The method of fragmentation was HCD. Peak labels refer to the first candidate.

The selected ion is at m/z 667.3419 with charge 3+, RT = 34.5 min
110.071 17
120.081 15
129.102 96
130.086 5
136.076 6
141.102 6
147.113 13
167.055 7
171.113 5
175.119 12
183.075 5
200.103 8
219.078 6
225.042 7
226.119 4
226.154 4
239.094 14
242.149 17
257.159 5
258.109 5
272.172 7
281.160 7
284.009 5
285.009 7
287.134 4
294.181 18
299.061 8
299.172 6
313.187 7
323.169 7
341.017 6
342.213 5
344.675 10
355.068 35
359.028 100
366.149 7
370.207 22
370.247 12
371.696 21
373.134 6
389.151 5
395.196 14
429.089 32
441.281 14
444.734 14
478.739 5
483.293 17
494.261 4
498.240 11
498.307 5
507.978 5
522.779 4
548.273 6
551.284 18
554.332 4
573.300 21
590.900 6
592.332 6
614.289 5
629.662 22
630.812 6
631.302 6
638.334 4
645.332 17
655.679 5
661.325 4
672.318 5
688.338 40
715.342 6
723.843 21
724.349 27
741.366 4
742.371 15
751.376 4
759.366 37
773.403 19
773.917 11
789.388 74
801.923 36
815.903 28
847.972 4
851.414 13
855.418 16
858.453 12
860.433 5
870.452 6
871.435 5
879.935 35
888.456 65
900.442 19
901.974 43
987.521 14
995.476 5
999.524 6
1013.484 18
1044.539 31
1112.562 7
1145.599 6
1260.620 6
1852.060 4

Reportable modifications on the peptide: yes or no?
Yes. Mods: acetylation on the N-terminus.

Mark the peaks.
147.113  y1 +K
294.181  y2 +F
551.284  y4 +EQ
688.338  y5 +H
344.675  y5 2+
789.388  y6 +T
395.196  y6 2+
888.456  y7 +V
444.734  y7 2+
987.521  y8 +V
494.261  y8 2+
1044.539  y9 +G
522.779  y9 2+
1145.599  y10 +T
573.300  y10 2+
1260.620  y11 +D
630.812  y11 2+
723.843  y13 2+ +GE
759.366  y14 2+ +A
815.903  y15 2+ +L
851.414  y16 2+ +A
879.935  y17 2+ +G
629.662  y18 3+ +K
242.149  b2 +[+42.0106]-AK
299.172  b3 +G
370.207  b4 +A
483.293  b5 +L
554.332  b6 +A
855.418  b9 +GED
478.739  b10 2+ +T
1013.484  b11 +G
1112.562  b12 +V
129.102  y1-H2O
130.086  y1-NH3
870.452  y7-H2O
871.435  y7-NH3
715.342  y13-NH3 2+
281.160  b3-H2O
995.476  b11-H2O
498.240  b11-H2O 2+
548.273  b12-NH3 2+
342.213  a4
661.325  p-H2O 3+
257.159  KGA internal
258.109  EQ internal
313.187  GALA internal
370.247  KGAL internal
373.134  AGED internal
110.071  H immonium
120.081  F immonium
724.349  y13 2+ 13C

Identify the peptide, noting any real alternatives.
[+42.0106]-AKGALAGEDTGVVTHEQFK (prob. 99%)